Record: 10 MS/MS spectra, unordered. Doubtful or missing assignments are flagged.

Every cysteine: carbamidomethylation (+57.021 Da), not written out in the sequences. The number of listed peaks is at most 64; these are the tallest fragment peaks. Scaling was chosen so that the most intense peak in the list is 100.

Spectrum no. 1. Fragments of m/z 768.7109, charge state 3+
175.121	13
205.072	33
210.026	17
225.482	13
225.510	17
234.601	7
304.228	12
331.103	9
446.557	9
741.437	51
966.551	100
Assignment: QSTNQNQNGTHQPQPVKNQR
ID confidence: uncertain, 60%
Next best: anything else - uncertain, 40%
Observed mass: 2303.111 Da
Identified fragments: 175.121 -> y1; 741.437 -> y6; 966.551 -> y8

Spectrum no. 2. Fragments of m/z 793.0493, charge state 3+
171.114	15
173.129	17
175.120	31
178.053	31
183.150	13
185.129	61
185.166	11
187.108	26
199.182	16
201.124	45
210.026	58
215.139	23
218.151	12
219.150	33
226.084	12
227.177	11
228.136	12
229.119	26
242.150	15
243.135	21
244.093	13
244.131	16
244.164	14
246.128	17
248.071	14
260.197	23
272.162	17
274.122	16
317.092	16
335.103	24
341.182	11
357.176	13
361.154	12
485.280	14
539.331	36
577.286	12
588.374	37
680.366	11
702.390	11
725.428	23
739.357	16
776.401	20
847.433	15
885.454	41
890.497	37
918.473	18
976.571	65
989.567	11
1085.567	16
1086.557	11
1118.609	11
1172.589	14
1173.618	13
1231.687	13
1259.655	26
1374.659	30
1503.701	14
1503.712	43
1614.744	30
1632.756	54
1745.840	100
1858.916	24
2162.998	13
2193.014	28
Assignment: ALSSCILEEDSSSLCHGASLLK
ID confidence: secure, 99%
Next best: nothing close
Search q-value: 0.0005
Species: Saccharomyces cerevisiae
Observed mass: 2376.126 Da
Identified fragments: 185.129 -> b2; 244.164 -> a3; 260.197 -> y2; 272.162 -> b3; 317.092 -> internal SSC-18; 335.103 -> internal SSC; 341.182 -> b4-18; 361.154 -> internal SCI; 588.374 -> y6; 725.428 -> y7; 885.454 -> y8; 1085.567 -> y10; 1172.589 -> y11; 1259.655 -> y12; 1374.659 -> y13; 1503.712 -> y14; 1614.744 -> y15-18; 1632.756 -> y15; 1745.840 -> y16; 1858.916 -> y17; 2193.014 -> y20

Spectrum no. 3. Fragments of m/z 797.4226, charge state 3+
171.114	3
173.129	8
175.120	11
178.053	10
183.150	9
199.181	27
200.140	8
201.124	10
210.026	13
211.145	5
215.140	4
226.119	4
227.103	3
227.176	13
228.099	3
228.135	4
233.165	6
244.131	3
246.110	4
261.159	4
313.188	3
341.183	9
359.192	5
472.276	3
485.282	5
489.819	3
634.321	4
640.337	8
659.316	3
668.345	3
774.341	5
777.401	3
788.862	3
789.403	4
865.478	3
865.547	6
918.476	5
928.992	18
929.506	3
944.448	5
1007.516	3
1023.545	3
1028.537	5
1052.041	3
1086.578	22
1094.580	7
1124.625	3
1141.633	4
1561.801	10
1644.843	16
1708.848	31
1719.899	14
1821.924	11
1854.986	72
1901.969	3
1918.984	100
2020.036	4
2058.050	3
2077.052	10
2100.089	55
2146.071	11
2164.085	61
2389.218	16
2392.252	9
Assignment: LLSGTPIMSTM(ox)TPNRVTLTGQR
ID confidence: favoured, 80%
Next best: LLSGTPIM(ox)STMTPNRVTLTGQR - outside chance, 10%
Species: Saccharomyces cerevisiae
Observed mass: 2389.246 Da
Identified fragments under the best match: 173.129 -> internal LS-28; 175.120 -> y1; 183.150 -> internal PI-28; 199.181 -> a2; 201.124 -> internal LS; 211.145 -> internal PI; 215.140 -> internal TL; 227.176 -> b2; 228.099 -> internal SGT-18; 246.110 -> internal SGT; 359.192 -> internal LSGT; 472.276 -> b5; 789.403 -> y14^2; 1007.516 -> b19-17^2; 1124.625 -> y10-17; 1644.843 -> y15-64; 1708.848 -> y15; 1821.924 -> y16; 1854.986 -> y17-64; 1901.969 -> y17-17; 1918.984 -> y17; 2020.036 -> y18; 2077.052 -> y19; 2100.089 -> y20-64; 2146.071 -> y20-18; 2164.085 -> y20

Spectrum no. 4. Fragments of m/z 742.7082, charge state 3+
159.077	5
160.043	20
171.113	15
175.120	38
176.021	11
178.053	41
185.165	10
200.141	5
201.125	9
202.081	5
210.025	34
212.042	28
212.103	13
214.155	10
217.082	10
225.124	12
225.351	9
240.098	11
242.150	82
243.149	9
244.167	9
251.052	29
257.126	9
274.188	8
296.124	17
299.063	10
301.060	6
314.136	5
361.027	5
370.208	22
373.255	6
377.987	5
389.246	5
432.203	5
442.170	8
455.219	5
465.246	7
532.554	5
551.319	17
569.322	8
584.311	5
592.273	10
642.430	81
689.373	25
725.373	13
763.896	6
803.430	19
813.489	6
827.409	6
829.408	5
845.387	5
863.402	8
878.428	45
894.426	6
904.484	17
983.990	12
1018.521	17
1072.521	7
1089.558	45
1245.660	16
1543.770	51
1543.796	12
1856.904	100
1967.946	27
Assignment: IQQPSEPNSGVANTGANTANKK
ID confidence: probable, 90%
Next best: nothing close
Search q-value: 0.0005
Species: Saccharomyces cerevisiae
Observed mass: 2225.103 Da
Identified fragments: 159.077 -> internal TG; 171.113 -> internal VA; 202.081 -> internal NS; 212.103 -> internal PN; 214.155 -> a2; 217.082 -> internal SE; 225.124 -> b2-17; 242.150 -> b2; 370.208 -> b3; 389.246 -> y3; 455.219 -> internal PNSGV; 803.430 -> y8; 894.426 -> b8; 904.484 -> y9; 983.990 -> y20-18^2; 1018.521 -> y10; 1072.521 -> y11-17; 1089.558 -> y11; 1245.660 -> y13; 1543.770 -> y16; 1856.904 -> y19; 1967.946 -> y20-17

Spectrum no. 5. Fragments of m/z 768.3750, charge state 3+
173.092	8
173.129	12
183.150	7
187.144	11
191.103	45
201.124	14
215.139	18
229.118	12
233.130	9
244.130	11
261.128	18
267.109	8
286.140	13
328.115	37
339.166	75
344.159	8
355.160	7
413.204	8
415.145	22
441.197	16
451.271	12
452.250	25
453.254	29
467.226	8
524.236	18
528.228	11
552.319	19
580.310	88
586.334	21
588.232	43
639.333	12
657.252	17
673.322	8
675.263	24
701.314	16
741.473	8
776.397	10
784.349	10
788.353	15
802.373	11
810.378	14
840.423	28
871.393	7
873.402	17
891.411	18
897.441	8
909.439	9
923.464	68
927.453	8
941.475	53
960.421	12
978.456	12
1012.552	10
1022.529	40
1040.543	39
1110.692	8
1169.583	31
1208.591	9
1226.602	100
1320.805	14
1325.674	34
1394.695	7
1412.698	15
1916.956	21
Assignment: NQPSPGQSLINNTDITLYNDV
ID confidence: uncertain, 60%
Next best: anything else - uncertain, 40%
Observed mass: 2302.103 Da
Identified fragments: 524.236 -> b5; 909.439 -> b9; 1022.529 -> b10; 1394.695 -> y12

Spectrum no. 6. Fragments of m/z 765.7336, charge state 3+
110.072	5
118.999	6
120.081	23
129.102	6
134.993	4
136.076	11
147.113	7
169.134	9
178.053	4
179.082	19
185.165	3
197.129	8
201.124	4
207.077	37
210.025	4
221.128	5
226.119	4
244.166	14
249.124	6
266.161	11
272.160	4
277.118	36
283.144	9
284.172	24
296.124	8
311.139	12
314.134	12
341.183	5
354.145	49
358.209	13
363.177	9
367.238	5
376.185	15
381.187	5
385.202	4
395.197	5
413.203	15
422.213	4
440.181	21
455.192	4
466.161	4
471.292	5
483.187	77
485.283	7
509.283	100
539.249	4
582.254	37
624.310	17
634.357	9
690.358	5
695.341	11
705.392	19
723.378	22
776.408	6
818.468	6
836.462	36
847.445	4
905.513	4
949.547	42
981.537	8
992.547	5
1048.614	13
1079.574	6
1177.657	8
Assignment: (ac)-SSPVIGITFGNTSSSIAYINPK
ID confidence: secure, 99%
Next best: nothing close
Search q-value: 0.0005
Species: Saccharomyces cerevisiae
Observed mass: 2294.179 Da
Identified fragments: 120.081 -> immonium F; 129.102 -> y1-18; 136.076 -> immonium Y; 147.113 -> y1; 244.166 -> y2; 296.124 -> b3-18; 314.134 -> b3; 341.183 -> y3-17; 358.209 -> y3; 395.197 -> b4-18; 413.203 -> b4; 471.292 -> y4; 634.357 -> y5; 705.392 -> y6; 905.513 -> y8; 992.547 -> y9; 1079.574 -> y10

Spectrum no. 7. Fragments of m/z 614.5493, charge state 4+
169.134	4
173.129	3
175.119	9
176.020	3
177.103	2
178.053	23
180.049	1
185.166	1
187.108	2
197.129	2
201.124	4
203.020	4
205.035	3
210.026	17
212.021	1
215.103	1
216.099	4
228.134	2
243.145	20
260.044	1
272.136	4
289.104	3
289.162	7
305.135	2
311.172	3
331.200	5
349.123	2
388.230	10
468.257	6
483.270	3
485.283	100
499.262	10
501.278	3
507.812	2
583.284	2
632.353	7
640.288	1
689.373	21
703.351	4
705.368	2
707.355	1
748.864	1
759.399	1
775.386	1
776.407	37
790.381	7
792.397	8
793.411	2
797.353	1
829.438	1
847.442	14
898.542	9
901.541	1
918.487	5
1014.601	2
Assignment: GESAAGMGTGTGGASAFVVAAAQM(ox)LAR
ID confidence: uncertain, 60%
Next best: anything else - uncertain, 40%
Observed mass: 2454.168 Da
Identified fragments: 175.119 -> y1; 632.353 -> y12^2; 705.368 -> y6; 759.399 -> y16-18^2; 776.407 -> y7; 847.442 -> y8

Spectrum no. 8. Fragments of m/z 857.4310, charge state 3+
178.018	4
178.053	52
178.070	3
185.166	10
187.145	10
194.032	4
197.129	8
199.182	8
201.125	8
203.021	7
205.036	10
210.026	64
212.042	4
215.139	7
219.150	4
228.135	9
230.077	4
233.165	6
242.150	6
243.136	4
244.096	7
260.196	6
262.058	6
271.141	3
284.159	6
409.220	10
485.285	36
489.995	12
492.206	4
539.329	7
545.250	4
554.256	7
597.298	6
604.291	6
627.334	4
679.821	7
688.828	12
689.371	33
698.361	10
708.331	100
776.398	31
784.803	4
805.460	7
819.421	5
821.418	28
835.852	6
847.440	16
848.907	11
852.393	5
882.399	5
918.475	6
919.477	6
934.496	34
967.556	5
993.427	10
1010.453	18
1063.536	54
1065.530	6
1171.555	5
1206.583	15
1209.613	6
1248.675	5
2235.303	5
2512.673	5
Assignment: QSIDHGVGSEPVSTIEIIPSDSFR
ID confidence: probable, 90%
Next best: nothing close
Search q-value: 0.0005
Species: Saccharomyces cerevisiae
Observed mass: 2569.271 Da
Identified fragments: 284.159 -> internal PVS; 409.220 -> y3; 545.250 -> b11-18^2; 554.256 -> b11^2; 627.334 -> internal PVSTIE; 688.828 -> b14-18^2; 708.331 -> y6; 821.418 -> y7; 934.496 -> y8; 993.427 -> b10-17; 1010.453 -> b10; 1063.536 -> y9; 1206.583 -> b12

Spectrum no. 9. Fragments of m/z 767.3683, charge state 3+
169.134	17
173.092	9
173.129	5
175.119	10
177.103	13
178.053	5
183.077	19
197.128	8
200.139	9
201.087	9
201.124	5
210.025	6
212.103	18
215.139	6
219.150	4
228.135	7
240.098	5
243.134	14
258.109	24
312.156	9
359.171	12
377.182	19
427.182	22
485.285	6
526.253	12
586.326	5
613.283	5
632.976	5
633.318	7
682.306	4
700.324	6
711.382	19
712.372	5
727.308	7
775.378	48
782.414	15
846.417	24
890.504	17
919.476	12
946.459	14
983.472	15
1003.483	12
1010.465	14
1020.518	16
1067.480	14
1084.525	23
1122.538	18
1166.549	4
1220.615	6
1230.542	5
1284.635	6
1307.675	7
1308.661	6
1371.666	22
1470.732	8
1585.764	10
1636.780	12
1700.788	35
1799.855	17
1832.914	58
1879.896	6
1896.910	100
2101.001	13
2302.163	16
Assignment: NLTAVGVDASAAYGPSVEEM(ox)FR
ID confidence: probable, 90%
Next best: nothing close
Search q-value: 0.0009
Species: Saccharomyces cerevisiae
Observed mass: 2299.083 Da
Identified fragments: 175.119 -> y1; 200.139 -> a2; 228.135 -> b2; 312.156 -> b3-17; 727.308 -> y5; 946.459 -> y8-64; 1003.483 -> y9-64; 1010.465 -> y8; 1067.480 -> y9; 1084.525 -> y21-18^2; 1166.549 -> y10-64; 1230.542 -> y10

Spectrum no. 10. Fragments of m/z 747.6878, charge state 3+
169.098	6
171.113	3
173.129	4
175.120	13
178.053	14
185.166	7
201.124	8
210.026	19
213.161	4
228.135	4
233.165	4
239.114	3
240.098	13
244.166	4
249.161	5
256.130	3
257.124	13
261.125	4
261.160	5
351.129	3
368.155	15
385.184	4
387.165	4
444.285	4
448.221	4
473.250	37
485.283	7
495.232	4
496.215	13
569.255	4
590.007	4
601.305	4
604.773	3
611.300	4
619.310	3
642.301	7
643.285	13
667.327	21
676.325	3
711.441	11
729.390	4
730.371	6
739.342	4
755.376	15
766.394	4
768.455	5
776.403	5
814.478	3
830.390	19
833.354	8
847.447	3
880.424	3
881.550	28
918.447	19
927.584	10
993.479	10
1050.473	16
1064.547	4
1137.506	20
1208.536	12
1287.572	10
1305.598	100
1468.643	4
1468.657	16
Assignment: QQQQFLYPASGYYGHPSNR
ID confidence: secure, 99%
Next best: nothing close
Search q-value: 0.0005
Species: Saccharomyces cerevisiae
Observed mass: 2240.042 Da
Identified fragments: 169.098 -> internal PA; 175.120 -> y1; 233.165 -> internal FL-28; 239.114 -> b2-18; 240.098 -> b2-17; 256.130 -> internal PAS; 257.124 -> b2; 261.125 -> internal YP; 261.160 -> internal FL; 368.155 -> b3-17; 385.184 -> b3; 473.250 -> y4; 495.232 -> b4-18; 496.215 -> b4-17; 569.255 -> y10^2; 604.773 -> y11^2; 642.301 -> b5-18; 643.285 -> b5-17; 667.327 -> y6; 755.376 -> b6-18; 830.390 -> y7; 918.447 -> b7-18; 1050.473 -> y9; 1137.506 -> y10; 1208.536 -> y11; 1287.572 -> y12-18; 1305.598 -> y12; 1468.657 -> y13

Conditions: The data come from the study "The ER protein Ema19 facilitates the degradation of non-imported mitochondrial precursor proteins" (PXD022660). Organisms in this study: Chlamydomonas reinhardtii and Saccharomyces cerevisiae. Enzyme: trypsin. Acquisition was done on Q Exactive HF. Processing: isotope clusters collapsed and converted to charge 1; other peaks left as measured.